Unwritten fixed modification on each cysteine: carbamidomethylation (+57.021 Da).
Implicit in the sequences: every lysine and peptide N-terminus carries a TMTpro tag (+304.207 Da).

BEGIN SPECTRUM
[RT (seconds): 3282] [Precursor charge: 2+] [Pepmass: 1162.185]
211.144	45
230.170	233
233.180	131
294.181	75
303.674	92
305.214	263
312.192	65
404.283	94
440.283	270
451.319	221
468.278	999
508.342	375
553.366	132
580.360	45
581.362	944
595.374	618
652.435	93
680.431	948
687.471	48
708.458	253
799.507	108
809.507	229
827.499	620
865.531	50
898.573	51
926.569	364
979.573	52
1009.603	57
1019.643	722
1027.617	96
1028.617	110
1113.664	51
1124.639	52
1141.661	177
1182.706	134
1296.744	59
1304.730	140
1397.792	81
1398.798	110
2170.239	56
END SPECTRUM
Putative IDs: {"YIVFVTNYPLTISGK": "99%"}
PTMs: only the fixed ones
Intensity explained: 91%
Bonds covered: 13 of 14
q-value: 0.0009
Observed mass: 2322.355 Da
Order not shown by the fragments: P9-L10
Matched peaks:
451.319,y(1)
508.342,y(2)
595.374,y(3)
708.458,y(4)
809.507,y(5)
1019.643,y(7)
1182.706,y(8)
1296.744,y(9)
1397.792,y(10)
468.278,b(1)
581.362,b(2)
680.431,b(3)
827.499,b(4)
926.569,b(5)
1027.617,b(6)
1141.661,b(7)
1304.730,b(8)
1009.603,b(6)-H2O
1124.639,b(7)-NH3
440.283,a(1)
553.366,a(2)
652.435,a(3)
799.507,a(4)
898.573,a(5)
1113.664,a(7)
211.144,internal PL
294.181,internal PLT-H2O
312.192,internal PLT
305.214,tag ion
1028.617,b(6) M+1
1398.798,y(10) M+1

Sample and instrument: Species sampled: Homo sapiens. Thermal proteome profiling of 20 childhood B cell precursor acute lymphoblastic leukemia cell lines was used to detect functional proteoform groups from peptide melting curves and to link proteoform thermal stability to drug sensitivity. Each TMTpro 16-plex set combines eight heating temperatures (41–63 °C) of two cell lines and was deeply fractionated by HiRIEF before LC-MS/MS. Experimental condition: material: cells; health: childhood B cell precursor acute lymphoblastic leukemia; extract: soluble protein after heat treatment; fraction: 56. Proteins were cut into peptides with trypsin. Mass spectrometer: Q Exactive HF. Fragmentation method: HCD.